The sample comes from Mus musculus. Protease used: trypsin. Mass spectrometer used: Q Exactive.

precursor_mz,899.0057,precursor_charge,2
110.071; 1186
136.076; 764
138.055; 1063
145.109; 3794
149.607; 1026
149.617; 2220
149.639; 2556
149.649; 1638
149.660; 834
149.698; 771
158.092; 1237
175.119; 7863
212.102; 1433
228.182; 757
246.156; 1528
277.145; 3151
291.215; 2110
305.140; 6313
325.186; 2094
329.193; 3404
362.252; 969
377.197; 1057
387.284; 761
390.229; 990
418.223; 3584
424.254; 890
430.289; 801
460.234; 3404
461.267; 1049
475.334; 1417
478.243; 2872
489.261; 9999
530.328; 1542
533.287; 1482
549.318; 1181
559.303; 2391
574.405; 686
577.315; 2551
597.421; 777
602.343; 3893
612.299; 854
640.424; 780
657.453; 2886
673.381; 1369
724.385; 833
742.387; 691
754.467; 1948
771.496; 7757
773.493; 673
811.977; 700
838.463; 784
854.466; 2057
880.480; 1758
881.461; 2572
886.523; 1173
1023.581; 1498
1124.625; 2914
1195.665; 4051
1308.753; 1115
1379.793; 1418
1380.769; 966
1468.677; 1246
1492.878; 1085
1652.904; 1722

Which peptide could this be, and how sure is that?
(itraq4)-C(cam)LALATHDNPLK(itraq4)R
Match confidence: very high
Close rivals: none

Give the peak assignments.
110.071: immonium H
145.109: cleaved tag
158.092: y1-NH3
175.119: y1
212.102: internal NP
277.145: a1
305.140: b1
325.186: internal NPL
390.229: a2
418.223: b2
430.289: y2-NH3
461.267: a3
489.261: b3
602.343: b4
640.424: y4-NH3
657.453: y4
673.381: b5
754.467: y5-NH3
771.496: y5
886.523: y6
1023.581: y7
1124.625: y8
1195.665: y9
1308.753: y10
1379.793: y11
1492.878: y12

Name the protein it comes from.
Sarcoplasmic/endoplasmic reticulum calcium ATPase 2 (Atp2a2, O55143), residues 560 to 572.

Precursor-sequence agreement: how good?
Calculated m/z 899.0058 implies an error of -0.1 ppm.

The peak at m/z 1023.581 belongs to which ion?
For m/z 1023.581, the assignment is y7: the last 7 residues (HDNPLKR), charge 1+.

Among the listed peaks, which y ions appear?
y1, y4, y5, y6, y7, y8, y9, y10, y11 and y12.